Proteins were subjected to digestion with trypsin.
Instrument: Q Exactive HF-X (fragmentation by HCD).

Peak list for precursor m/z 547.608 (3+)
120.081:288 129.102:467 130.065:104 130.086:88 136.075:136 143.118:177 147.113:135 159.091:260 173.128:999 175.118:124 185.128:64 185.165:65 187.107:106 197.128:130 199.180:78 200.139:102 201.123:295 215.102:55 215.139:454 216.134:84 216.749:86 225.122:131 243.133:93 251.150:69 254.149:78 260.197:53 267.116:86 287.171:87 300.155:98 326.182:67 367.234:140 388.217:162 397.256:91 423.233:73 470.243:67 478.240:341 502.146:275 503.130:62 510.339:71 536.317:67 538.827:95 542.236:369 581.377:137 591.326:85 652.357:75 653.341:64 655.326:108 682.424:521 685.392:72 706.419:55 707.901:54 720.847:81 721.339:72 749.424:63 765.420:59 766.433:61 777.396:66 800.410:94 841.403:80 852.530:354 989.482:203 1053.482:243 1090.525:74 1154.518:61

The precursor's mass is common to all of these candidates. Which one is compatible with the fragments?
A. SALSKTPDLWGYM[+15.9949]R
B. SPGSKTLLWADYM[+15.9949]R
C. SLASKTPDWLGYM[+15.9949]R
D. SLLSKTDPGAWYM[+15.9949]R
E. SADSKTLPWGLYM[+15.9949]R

SLASKTPDWLGYM[+15.9949]R, option C. Totals of matched b and y ions: 8 for A, 2 for B, 11 for C, 4 for D and 5 for E.

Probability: 99%
Annotated peaks:
| m/z | ion |
|---|---|
| 175.118 | y1 |
| 542.236 | y4 |
| 655.326 | y5 |
| 841.403 | y6 |
| 1053.482 | y8 |
| 1154.518 | y9 |
| 720.847 | y12²⁺ |
| 777.396 | y13²⁺ |
| 201.123 | b2 |
| 685.392 | b7 |
| 800.410 | b8 |
| 478.240 | y4-CH4SO |
| 591.326 | y5-CH4SO |
| 989.482 | y8-CH4SO |
| 1090.525 | y9-CH4SO |
| 254.149 | b3-H2O |
| 173.128 | a2 |
| 287.171 | internal ASK |
| 388.217 | internal ASKT |
| 136.075 | immonium Y |
| 159.091 | immonium W |
Further peaks fit a co-eluting peptide: ELGITALHIK [z=2] - y1 147.113, b2 243.133, y2 260.197, b3 300.155, y3 397.256, y4 510.339, y5 581.377, y6 682.424, y8 852.530